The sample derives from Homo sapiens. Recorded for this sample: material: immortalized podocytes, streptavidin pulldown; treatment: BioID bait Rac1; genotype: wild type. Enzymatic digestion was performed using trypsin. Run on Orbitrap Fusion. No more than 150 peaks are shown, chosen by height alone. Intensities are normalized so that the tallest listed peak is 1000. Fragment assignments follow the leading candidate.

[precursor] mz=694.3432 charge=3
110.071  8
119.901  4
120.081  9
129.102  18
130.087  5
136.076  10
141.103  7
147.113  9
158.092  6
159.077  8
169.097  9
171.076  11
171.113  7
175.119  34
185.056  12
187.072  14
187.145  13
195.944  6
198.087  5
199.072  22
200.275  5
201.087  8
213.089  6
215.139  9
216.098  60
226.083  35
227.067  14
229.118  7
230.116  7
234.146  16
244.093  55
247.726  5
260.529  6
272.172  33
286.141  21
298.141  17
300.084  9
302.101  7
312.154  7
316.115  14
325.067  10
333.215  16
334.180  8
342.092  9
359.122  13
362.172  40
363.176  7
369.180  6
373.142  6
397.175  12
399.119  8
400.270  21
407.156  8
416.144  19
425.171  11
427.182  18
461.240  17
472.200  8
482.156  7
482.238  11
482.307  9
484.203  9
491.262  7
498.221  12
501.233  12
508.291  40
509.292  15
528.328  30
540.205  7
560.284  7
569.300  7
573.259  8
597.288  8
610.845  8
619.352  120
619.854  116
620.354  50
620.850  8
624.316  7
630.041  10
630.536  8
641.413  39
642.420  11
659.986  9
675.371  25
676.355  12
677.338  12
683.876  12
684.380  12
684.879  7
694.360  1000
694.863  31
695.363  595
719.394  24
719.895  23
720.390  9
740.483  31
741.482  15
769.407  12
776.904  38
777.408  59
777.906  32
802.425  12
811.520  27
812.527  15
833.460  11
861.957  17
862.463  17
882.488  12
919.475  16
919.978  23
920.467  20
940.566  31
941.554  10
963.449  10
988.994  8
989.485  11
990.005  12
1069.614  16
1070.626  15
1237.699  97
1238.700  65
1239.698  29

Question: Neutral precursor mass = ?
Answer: 2080.008 Da, which is the difference m/z − 1.00728 multiplied by 3.

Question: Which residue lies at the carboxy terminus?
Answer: The residue is arginine (R).

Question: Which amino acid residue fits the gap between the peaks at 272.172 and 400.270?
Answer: Gap of 128.098 observed, consistent with residue mass 128.095 for lysine (K).

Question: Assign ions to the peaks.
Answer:
mz,ion
175.119,y1
272.172,y2
400.270,y3
528.328,y4
641.413,y5
740.483,y6
811.520,y7
940.566,y8
1069.614,y9
1237.699,y11
619.352,y11++
683.876,y12++
719.394,y13++
776.904,y14++
861.957,y16++
919.475,y17++
244.093,b2
359.122,b3
416.144,b4
158.092,y1-NH3
610.845,y11-NH3++
226.083,b2-H2O
227.067,b2-NH3
342.092,b3-NH3
399.119,b4-NH3
216.098,a2
141.103,internal-PA-CO
159.077,internal-DA-CO
169.097,internal-PA
171.113,internal-GI
187.072,internal-DA
201.087,internal-AE
229.118,internal-ID
286.141,internal-N(deam)GI
298.141,internal-AEP
302.101,internal-EN(deam)G
316.115,internal-DAE
369.180,internal-AEPA
427.182,internal-EPAE
498.221,internal-PAEEA
597.288,internal-PAEEAV
619.854,y11++ isotope
620.354,y11++ 2nd isotope
620.850,y11++ 3rd isotope
642.420,y5 isotope
684.380,y12++ isotope
684.879,y12++ 2nd isotope
719.895,y13++ isotope
720.390,y13++ 2nd isotope
741.482,y6 isotope
777.408,y14++ isotope
777.906,y14++ 2nd isotope
812.527,y7 isotope
862.463,y16++ isotope
919.978,y17++ isotope
1070.626,y9 isotope
1238.700,y11 isotope
1239.698,y11 2nd isotope

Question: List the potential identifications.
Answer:
- NEN(deam)GIDAEPAEEAVIQKPR (prob. 0.99)

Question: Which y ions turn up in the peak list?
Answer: y1, y2, y3, y4, y5, y6, y7, y8, y9, y11, y12, y13, y14, y16 and y17.

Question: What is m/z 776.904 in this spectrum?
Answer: The peak at m/z 776.904 is y14++: the last 14 residues (DAEPAEEAVIQKPR), charge 2+.